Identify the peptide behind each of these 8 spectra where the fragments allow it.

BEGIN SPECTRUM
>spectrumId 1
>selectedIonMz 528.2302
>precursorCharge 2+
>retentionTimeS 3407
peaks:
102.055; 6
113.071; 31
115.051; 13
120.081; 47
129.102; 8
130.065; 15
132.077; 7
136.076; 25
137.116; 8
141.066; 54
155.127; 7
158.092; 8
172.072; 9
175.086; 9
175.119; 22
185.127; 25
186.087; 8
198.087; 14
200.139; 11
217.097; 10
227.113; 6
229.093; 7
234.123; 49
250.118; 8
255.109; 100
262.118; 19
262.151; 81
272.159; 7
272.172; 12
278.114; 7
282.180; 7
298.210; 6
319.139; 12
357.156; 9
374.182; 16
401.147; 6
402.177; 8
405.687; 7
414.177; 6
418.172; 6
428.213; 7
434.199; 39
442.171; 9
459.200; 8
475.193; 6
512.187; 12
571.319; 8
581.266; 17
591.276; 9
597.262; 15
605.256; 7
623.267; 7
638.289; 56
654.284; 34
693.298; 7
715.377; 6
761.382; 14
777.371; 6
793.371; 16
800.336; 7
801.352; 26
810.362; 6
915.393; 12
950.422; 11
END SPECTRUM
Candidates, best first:
1) (ac)-DPYGFGDSR - 0.90
PTMs: acetylation on the N-terminus | Calculated monoisotopic mass: 1054.4356 Da | Bond coverage: 6 of 8 | Observed mass: 1054.446 Da
Interpreted peaks:
| m/z | ion |
|---|---|
| 120.081 | imm. F |
| 136.076 | imm. Y |
| 158.092 | y1-17 |
| 175.119 | y1 |
| 262.118 | GFG internal |
| 262.151 | y2 |
| 434.199 | y4 |
| 581.266 | y5 |
| 638.289 | y6 |
| 801.352 | y7 |

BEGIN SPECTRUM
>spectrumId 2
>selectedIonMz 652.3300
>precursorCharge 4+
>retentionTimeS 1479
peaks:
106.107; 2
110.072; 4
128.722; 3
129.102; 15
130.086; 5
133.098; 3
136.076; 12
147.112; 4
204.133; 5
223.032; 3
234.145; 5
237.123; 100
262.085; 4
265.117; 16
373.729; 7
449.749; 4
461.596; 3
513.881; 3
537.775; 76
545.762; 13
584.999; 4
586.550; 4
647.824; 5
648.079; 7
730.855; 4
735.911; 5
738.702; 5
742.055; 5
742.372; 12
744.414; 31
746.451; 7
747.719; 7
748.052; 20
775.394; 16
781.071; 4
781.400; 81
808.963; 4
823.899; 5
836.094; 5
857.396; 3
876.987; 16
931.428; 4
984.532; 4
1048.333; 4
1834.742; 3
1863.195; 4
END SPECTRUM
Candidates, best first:
1) TYTC(cam)NVDHKPSNTKVDKRVESK - 0.90
PTMs: carbamidomethylation on C4 | Calculated monoisotopic mass: 2605.2918 Da | Bond coverage: 7 of 21 | Observed mass: 2605.291 Da
Interpreted peaks:
| m/z | ion |
|---|---|
| 110.072 | imm. H |
| 129.102 | y1-18 |
| 130.086 | y1-17 |
| 136.076 | imm. Y |
| 147.112 | y1 |
| 234.145 | y2 |
| 237.123 | a2 |
| 262.085 | TC(cam) internal |
| 265.117 | b2 |
| 373.729 | y6^2+ |
| 584.999 | y15^3+ |
| 647.824 | precursor-18^4+ |
| 648.079 | precursor-17^4+ |
| 744.414 | y13^2+ |
| 746.451 | y6 |
| 747.719 | y19^3+ |
| 781.400 | y20^3+ |
| 876.987 | y15^2+ |

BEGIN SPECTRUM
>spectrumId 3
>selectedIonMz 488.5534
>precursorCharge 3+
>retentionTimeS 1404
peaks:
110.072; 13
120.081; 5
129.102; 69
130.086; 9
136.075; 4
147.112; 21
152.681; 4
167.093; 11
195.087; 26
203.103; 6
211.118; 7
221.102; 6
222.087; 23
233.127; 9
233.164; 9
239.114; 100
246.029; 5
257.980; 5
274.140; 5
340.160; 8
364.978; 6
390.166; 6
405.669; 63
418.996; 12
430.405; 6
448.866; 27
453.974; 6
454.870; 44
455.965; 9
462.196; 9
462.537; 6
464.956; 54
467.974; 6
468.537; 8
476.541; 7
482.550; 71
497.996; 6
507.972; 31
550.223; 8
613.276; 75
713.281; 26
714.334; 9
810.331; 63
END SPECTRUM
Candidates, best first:
1) THTGEKPYEC(cam)NK - 0.90
PTMs: carbamidomethylation on C10 | Calculated monoisotopic mass: 1462.6511 Da | Bond coverage: 7 of 11 | Observed mass: 1462.638 Da
Interpreted peaks:
| m/z | ion |
|---|---|
| 110.072 | imm. H |
| 129.102 | y1-18 |
| 130.086 | y1-17 |
| 136.075 | imm. Y |
| 147.112 | y1 |
| 211.118 | a2 |
| 221.102 | b2-18 |
| 239.114 | b2 |
| 340.160 | b3 |
| 405.669 | y6^2+ |
| 454.870 | y11^3+ |
| 482.550 | precursor-18^3+ |
| 550.223 | y4 |
| 613.276 | y10^2+ |
| 713.281 | y5 |
| 810.331 | y6 |

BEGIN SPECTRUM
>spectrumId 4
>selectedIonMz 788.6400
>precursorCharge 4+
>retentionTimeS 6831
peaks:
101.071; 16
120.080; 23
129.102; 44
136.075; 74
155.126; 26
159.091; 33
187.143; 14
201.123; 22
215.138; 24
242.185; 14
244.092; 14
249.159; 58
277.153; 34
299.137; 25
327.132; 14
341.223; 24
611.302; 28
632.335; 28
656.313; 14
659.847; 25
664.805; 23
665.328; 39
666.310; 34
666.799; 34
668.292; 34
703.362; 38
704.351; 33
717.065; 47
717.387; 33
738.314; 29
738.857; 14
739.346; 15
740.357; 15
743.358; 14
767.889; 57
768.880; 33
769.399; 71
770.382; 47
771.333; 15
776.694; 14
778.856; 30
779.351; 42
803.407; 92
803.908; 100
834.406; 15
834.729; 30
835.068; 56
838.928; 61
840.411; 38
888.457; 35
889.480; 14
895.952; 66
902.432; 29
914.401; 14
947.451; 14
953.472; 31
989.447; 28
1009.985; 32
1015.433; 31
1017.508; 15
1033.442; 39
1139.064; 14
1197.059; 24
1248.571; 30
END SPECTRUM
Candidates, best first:
1) IYQNIQ(deam)DGSLDLNAAESGVQHKPSAPQGGR - 0.50
2) IYQN(deam)IQDGSLDLNAAESGVQHKPSAPQGGR - 0.15
3) IYQNIQDGSLDLNAAESGVQHKPSAPQGGR picked at isotope +1 - 0.10
4) IYQ(deam)NIQDGSLDLNAAESGVQHKPSAPQGGR - 0.10
Observed mass: 3150.531 Da
Interpreted peaks (best match):
| m/z | ion |
|---|---|
| 101.071 | imm. Q |
| 136.075 | imm. Y |
| 249.159 | a2 |
| 277.153 | b2 |
| 632.335 | b5 |
| 659.847 | y13^2+ |
| 703.362 | y14^2+ |
| 743.358 | b6-18 |
| 767.889 | y15^2+ |
| 769.399 | y8 |
| 803.407 | y16^2+ |
| 803.908 | y16^2+ 13C |
| 838.928 | y17^2+ |
| 895.952 | y18^2+ |
| 1009.985 | y20^2+ |
| 1017.508 | y10-17 |
| 1248.571 | b11 |

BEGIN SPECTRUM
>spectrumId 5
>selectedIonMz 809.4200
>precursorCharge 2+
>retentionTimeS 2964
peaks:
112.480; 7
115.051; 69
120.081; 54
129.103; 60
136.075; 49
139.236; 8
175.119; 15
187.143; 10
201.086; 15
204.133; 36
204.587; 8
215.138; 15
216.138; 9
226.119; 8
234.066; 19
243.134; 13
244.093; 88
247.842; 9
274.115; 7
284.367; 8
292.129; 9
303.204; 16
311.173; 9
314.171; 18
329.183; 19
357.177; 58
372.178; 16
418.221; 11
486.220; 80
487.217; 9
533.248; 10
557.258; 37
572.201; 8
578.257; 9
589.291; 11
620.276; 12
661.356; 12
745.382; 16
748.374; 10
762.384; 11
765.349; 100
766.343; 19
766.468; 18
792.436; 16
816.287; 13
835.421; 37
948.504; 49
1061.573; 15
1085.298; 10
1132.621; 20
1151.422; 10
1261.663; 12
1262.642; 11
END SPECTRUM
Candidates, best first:
1) (carb)-AELEALLSSKDDVGK - 0.99
PTMs: carbamylation on the N-terminus | Calculated monoisotopic mass: 1616.8257 Da | Bond coverage: 12 of 14 | Observed mass: 1616.825 Da
Interpreted peaks:
| m/z | ion |
|---|---|
| 115.051 | b1 |
| 129.103 | y1-18 |
| 201.086 | EA internal |
| 204.133 | y2 |
| 215.138 | EL-28 internal |
| 243.134 | EL internal |
| 244.093 | b2 |
| 303.204 | y3 |
| 314.171 | LEA internal |
| 329.183 | a3 |
| 357.177 | b3 |
| 372.178 | ELE internal |
| 486.220 | b4 |
| 533.248 | y5 |
| 557.258 | b5 |
| 661.356 | y6 |
| 748.374 | y7 |
| 835.421 | y8 |
| 948.504 | y9 |
| 1061.573 | y10 |
| 1132.621 | y11 |
| 1261.663 | y12 |

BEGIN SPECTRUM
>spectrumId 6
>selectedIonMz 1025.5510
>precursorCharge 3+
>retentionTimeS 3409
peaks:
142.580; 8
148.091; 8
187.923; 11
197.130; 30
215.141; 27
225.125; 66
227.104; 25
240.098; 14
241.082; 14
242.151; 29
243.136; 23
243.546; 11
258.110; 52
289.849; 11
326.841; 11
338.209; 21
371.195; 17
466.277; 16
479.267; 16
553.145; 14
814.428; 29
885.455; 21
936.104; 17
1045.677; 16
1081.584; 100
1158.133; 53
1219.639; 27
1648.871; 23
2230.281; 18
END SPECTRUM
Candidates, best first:
1) (ac)-SIIQEFPEITILTTEVHPVAPTHFGQK - 0.90
PTMs: acetylation on the N-terminus | Calculated monoisotopic mass: 3073.6124 Da | Bond coverage: 7 of 26 | Observed mass: 3073.631 Da
Interpreted peaks:
| m/z | ion |
|---|---|
| 197.130 | PV internal |
| 215.141 | a2 |
| 225.125 | b2-18 |
| 227.104 | PE internal |
| 240.098 | QE-18 internal |
| 242.151 | IQ internal |
| 243.136 | b2 |
| 258.110 | QE internal |
| 338.209 | b3-18 |
| 371.195 | IQE internal |
| 466.277 | b4-18 |
| 479.267 | y4 |
| 814.428 | y7 |
| 885.455 | y8 |
| 1081.584 | y10 |
| 1158.133 | y21^2+ |
| 1648.871 | y15 |

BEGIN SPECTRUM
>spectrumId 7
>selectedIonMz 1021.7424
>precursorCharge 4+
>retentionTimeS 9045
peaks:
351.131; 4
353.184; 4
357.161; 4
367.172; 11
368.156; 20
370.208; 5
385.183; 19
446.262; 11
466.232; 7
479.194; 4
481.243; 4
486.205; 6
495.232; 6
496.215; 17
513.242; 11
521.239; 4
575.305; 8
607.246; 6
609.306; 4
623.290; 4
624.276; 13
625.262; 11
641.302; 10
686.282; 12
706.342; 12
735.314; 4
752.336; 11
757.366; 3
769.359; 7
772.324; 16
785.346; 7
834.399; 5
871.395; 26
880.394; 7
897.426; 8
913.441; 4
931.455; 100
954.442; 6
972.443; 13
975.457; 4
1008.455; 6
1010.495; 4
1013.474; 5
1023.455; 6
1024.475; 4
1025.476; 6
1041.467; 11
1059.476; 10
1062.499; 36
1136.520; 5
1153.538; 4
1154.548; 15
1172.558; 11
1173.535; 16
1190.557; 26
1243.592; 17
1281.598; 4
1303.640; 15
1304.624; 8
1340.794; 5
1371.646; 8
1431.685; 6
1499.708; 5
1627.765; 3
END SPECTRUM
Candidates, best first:
1) TQHEEFVTSLAQQQQQQQQQQQQLQMPQMEAEVK picked at isotope +1 - 0.85
PTMs: none | Calculated monoisotopic mass: 4081.9222 Da | Bond coverage: 21 of 33 | Observed mass: 4082.940 Da (M+1 peak)
Interpreted peaks:
| m/z | ion |
|---|---|
| 357.161 | QMP internal |
| 367.172 | b3 |
| 370.208 | QQL internal |
| 385.183 | QQQ internal |
| 446.262 | y4 |
| 466.232 | y8^2+ |
| 479.194 | b4-17 |
| 486.205 | PQME internal |
| 496.215 | b4 |
| 513.242 | QQQQ internal |
| 521.239 | b9-18^2+ |
| 575.305 | y5 |
| 607.246 | b5-18 |
| 625.262 | b5 |
| 686.282 | PQMEAE internal |
| 706.342 | y6 |
| 772.324 | b6 |
| 834.399 | y7 |
| 871.395 | b7 |
| 913.441 | y8-18 |
| 931.455 | y8 |
| 954.442 | b8-18 |
| 972.443 | b8 |
| 1041.467 | b9-18 |
| 1059.476 | b9 |
| 1062.499 | y9 |
| 1154.548 | b10-18 |
| 1172.558 | b10 |
| 1173.535 | y10-17 |
| 1190.557 | y10 |
| 1243.592 | b11 |
| 1303.640 | y11 |
| 1371.646 | b12 |
| 1431.685 | y12 |
| 1499.708 | b13 |
| 1627.765 | b14 |

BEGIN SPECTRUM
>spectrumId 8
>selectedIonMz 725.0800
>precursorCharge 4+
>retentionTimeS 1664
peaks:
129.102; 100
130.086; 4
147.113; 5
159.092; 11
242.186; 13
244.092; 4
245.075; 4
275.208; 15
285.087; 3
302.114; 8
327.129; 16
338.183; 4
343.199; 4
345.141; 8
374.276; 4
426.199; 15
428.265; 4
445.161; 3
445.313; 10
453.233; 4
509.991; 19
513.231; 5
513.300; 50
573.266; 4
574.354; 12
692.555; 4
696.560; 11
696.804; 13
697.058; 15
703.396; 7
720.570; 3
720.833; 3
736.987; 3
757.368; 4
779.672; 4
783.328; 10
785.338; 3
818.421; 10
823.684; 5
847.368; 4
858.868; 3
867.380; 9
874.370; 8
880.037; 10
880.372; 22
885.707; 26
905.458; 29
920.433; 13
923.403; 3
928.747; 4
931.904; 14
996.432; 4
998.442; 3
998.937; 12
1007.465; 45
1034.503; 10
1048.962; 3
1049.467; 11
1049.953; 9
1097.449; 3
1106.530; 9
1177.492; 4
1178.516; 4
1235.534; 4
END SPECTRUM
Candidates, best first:
1) IKWDEQTSNTKGDDDEESDEEAVKK picked at isotope +1 - 0.90
PTMs: none | Calculated monoisotopic mass: 2895.2894 Da | Bond coverage: 18 of 24 | Observed mass: 2896.291 Da (M+1 peak)
Interpreted peaks:
| m/z | ion |
|---|---|
| 129.102 | y1-18 |
| 130.086 | y1-17 |
| 147.113 | y1 |
| 159.092 | imm. W |
| 242.186 | b2 |
| 275.208 | y2 |
| 343.199 | y6-18^2+ |
| 374.276 | y3 |
| 428.265 | b3 |
| 445.313 | y4 |
| 453.233 | y8^2+ |
| 573.266 | y10-18^2+ |
| 574.354 | y5 |
| 696.560 | y24^4+ |
| 703.396 | y6 |
| 720.570 | precursor-17^4+ |
| 783.328 | y14^2+ |
| 785.338 | y21^3+ |
| 818.421 | y7 |
| 823.684 | y22^3+ |
| 847.368 | y15^2+ |
| 858.868 | b15-17^2+ |
| 867.380 | b15^2+ |
| 885.707 | y23^3+ |
| 905.458 | y8 |
| 923.403 | b16-17^2+ |
| 931.904 | b16^2+ |
| 996.432 | b17^2+ |
| 998.442 | y18^2+ |
| 998.937 | y18^2+ 13C |
| 1034.503 | y9 |
| 1048.962 | y19^2+ |
| 1049.467 | y19^2+ 13C |
| 1097.449 | b19^2+ |
| 1177.492 | y21^2+ |

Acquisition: The sample material stems from Homo sapiens. The digest was prepared with trypsin. Fragmentation mode: HCD.